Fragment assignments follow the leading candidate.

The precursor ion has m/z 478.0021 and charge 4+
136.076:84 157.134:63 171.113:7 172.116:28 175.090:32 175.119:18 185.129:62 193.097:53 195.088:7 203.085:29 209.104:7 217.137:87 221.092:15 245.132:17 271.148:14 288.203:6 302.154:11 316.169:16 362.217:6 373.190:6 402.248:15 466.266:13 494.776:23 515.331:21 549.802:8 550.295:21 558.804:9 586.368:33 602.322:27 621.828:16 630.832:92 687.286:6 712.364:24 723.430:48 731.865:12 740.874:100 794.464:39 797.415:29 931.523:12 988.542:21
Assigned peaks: y1 (175.119), y2 (288.203), y3 (402.248), y4 (515.331), y5 (586.368), y6 (723.430), y6^2 (362.217), y7 (794.464), y8 (931.523), y8^2 (466.266), y9 (988.542), y9^2 (494.776), y10^2 (558.804), y11^2 (602.322), y12^2 (630.832), y13^2 (712.364), y14^2 (740.874), y15^2 (797.415), b2 (185.129), b3 (316.169), y10-NH3^2 (550.295), y12-H2O^2 (621.828), y14-H2O^2 (731.865), a2 (157.134), int(LG) (171.113), int(AM-CO) (175.090), int(GY-CO) (193.097), int(GH) (195.088), int(AM) (203.085), int(HA) (209.104), int(ML-CO) (217.137), int(GY) (221.092), int(ML) (245.132), int(MLG) (302.154), int(AMLG) (373.190), imm Y (136.076)
Top candidate: IAMLGYGSQGHAHALNLR
Probability correct: 99%
Elemental formula: C83H133N27O23S
Calculated mass: 1907.9788 Da
Explained intensity: 95%
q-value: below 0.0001
Protein match: Ketol-acid reductoisomerase (NADP(+)) (ilvC, A1B2W3)
Taxon: Paracoccus denitrificans

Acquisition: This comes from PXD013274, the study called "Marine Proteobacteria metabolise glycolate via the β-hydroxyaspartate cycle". Organism(s): Paracoccus denitrificans PD1222. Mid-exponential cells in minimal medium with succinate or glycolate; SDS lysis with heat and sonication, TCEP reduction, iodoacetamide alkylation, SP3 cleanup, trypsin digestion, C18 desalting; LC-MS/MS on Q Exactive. Sample details: strain: PD1222; material: cells; time: mid-exponential phase; extract: SDS lysate, tryptic peptides (SP3). Proteins were cut into peptides with trypsin. The instrument in this experiment was Q Exactive.